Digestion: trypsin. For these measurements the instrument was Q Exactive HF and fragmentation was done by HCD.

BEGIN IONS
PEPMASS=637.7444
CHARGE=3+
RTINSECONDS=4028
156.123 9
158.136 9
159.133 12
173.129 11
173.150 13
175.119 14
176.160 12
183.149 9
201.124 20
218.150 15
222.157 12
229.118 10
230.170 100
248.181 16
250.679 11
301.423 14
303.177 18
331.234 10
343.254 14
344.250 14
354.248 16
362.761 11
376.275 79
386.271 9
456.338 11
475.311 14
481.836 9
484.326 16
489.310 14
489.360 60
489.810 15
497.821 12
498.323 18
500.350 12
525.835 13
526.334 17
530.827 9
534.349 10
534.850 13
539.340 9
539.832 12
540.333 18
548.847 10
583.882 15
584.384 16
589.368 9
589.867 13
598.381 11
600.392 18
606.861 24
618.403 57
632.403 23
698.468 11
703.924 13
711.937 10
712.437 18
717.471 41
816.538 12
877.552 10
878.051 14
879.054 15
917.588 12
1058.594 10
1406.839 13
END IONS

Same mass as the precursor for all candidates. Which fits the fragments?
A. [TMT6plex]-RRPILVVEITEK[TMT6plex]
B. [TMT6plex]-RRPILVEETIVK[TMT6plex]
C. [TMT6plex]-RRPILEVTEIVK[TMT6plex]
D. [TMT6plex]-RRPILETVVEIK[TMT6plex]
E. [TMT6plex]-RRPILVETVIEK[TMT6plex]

D fits best.

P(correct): 99%
Peak assignments: tag ion (230.170), y1 (376.275), y2 (489.360), y3 (618.403), y4 (717.471), y3-H2O (600.392), b10 2+ M+1 (712.437), b6-NH3 2+ M+1 (489.810), b6-NH3 2+ (489.310), b8-NH3 2+ M+1 (589.867), y6 (917.588), b6 2+ (497.821), b7-NH3 2+ (539.832), y5 (816.538), b10 2+ (711.937), b8-NH3 2+ (589.368), b1 (386.271), b7-H2O 2+ (539.340)